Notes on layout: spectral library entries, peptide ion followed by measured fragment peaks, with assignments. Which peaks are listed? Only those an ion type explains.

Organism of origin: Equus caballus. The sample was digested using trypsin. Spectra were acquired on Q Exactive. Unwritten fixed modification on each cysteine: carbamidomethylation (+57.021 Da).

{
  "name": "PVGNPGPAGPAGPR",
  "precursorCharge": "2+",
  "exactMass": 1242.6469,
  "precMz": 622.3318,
  "m_z": [876.4691, 169.1337, 197.1287, 722.3949, 175.1192, 1047.5339, 254.1500, 779.4163, 368.1929, 323.1715, 554.3055, 226.1186, 340.1985, 497.2829, 351.1666, 859.4422],
  "rel": [100, 88, 38, 38, 33, 29, 27, 26, 24, 20, 17, 16, 11, 9, 8, 7],
  "assignment": ["y10", "a2", "b2", "y8", "y1", "y12", "b3", "y9", "b4", "internal PGPA", "y6", "internal GPA", "a4", "y5", "b4-NH3", "y10-NH3"]
}
Certainty: 0.99

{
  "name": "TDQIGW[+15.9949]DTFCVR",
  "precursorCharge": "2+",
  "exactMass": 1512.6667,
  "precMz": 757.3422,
  "m_z": [101.0715, 1056.4565, 345.1407, 682.3342, 217.0821, 175.1191, 797.3610, 1169.5409, 244.0928, 999.4348, 189.0870, 214.1551, 120.0811, 581.2861, 434.2193, 260.1032, 417.1917, 327.1310, 274.1876, 317.1457, 1038.4420, 232.1090, 640.2984, 257.1606, 199.0715, 158.0923, 133.0430, 242.1500],
  "rel": [100, 91, 46, 42, 38, 29, 25, 24, 16, 15, 14, 13, 12, 11, 10, 10, 8, 8, 6, 5, 5, 5, 4, 4, 4, 4, 3, 2],
  "assignment": ["imm(Q)", "y8", "b3", "y5", "b2", "y1", "y6", "y9", "internal DQ", "y7", "a2", "internal QI-CO", "imm(F)", "y4", "y3", "internal GW[+15.9949]", "y3-NH3", "b3-H2O", "y2", "a3", "y8-H2O", "internal GW[+15.9949]-CO", "y10-H2O++", "y2-NH3", "b2-H2O", "y1-NH3", "imm(C(cam))", "internal QI"]
}
Certainty: 0.90